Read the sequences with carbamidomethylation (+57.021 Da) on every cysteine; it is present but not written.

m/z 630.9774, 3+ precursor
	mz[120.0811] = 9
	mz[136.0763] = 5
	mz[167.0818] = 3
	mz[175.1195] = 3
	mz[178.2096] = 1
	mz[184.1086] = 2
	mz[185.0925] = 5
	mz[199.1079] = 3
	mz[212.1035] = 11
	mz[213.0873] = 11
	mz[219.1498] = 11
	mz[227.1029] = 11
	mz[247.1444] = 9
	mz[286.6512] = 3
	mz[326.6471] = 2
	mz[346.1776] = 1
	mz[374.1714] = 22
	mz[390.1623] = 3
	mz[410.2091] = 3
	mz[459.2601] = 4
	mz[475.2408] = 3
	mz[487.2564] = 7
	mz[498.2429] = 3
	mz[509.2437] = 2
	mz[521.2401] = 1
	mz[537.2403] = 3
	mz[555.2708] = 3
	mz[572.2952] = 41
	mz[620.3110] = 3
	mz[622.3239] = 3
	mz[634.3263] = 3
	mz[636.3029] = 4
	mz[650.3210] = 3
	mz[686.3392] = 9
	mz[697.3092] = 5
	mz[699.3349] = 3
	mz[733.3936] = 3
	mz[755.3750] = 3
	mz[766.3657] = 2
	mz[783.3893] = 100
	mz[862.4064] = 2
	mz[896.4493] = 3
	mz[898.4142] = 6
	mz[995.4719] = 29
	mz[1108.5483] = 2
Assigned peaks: y6+ (783.3893); y4+ (572.2952); y8+ (995.4719); PEF internal (374.1714); PN internal (212.1035); PD internal (213.0873); a2+ (219.1498); PE internal (227.1029); F immonium (120.0811); y5+ (686.3392); b2+ (247.1444); PEFL internal (487.2564); y7+ (898.4142); PD-CO internal (185.0925); Y immonium (136.0763); b5+ (636.3029); y8++ (498.2429); b7+ (896.4493); b3+ (410.2091); y3+ (475.2408); y4-NH3+ (555.2708); y4++ (286.6512); PE-CO internal (199.1079); PEFLPD internal (699.3349); y1+ (175.1195); PN-CO internal (184.1086); b9+ (1108.5483); y6-NH3+ (766.3657); PDPNP internal (521.2401)
Assignment: FVYPEFLPDPNPNWR 99%
Modifications: none | Molecular formula: C92H123N21O23 | Theoretical neutral mass: 1889.9101 Da | Share of listed intensity explained: 88% | Bonds covered: 10 of 14 | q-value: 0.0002 | Precursor neutral mass: 1889.910 Da | Stretches of unproven order: F1-V2, P4-E5, F6-L7, N13-W14

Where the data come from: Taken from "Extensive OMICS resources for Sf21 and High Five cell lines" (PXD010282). The study's record names Spodoptera frugiperda and Trichoplusia ni. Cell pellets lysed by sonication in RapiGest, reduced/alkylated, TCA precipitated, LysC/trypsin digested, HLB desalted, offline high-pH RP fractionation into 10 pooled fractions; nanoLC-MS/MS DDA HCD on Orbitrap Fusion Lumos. Sample details: strain: High Five; material: cells; extract: tryptic peptides, high pH reversed-phase prefractionated; method: MaxQuant Andromeda peak list, HCD FTMS. The protease used was trypsin. Fragment peaks have been charge-reduced to 1+ wherever their charge could be determined.